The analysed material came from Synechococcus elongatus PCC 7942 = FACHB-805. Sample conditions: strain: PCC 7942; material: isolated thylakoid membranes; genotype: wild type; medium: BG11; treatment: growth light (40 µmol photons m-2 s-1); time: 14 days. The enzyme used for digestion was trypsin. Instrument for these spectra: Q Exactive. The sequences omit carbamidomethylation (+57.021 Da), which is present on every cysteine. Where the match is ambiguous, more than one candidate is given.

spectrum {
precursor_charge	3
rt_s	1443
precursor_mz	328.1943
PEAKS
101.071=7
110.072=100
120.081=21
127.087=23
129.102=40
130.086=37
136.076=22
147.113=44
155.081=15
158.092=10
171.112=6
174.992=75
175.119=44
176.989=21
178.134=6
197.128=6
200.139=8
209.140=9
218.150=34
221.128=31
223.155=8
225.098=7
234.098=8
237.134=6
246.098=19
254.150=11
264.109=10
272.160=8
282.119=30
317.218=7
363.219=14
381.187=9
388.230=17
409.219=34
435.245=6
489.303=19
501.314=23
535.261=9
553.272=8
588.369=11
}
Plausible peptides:
- IGSHVATVAK	secure
Elemental formula: C43H75N13O13
Theoretical neutral mass: 981.5607 Da
Mass error: +0.3 ppm
Matched intensity: 52%
Cleavages seen: 8 of 9
Organism: Synechococcus elongatus
Precursor neutral mass: 981.561 Da
Residues the ladder does not order: A6-T7
Peaks accounted for:
* 110.072 = Imm-H
* 147.113 = y1
* 129.102 = y1-H2O
* 130.086 = y1-NH3
* 409.219 = int HVAT
* 218.150 = y2
* 282.119 = int GSH
* 489.303 = y5
* 363.219 = y7^2
* 588.369 = y6
* 254.150 = int VAT-H2O
* 264.109 = int GSH-H2O
* 381.187 = int GSHV
* 200.139 = y2-H2O
* 272.160 = int VAT
* 317.218 = y3
* 171.112 = b2
* 435.245 = y9^2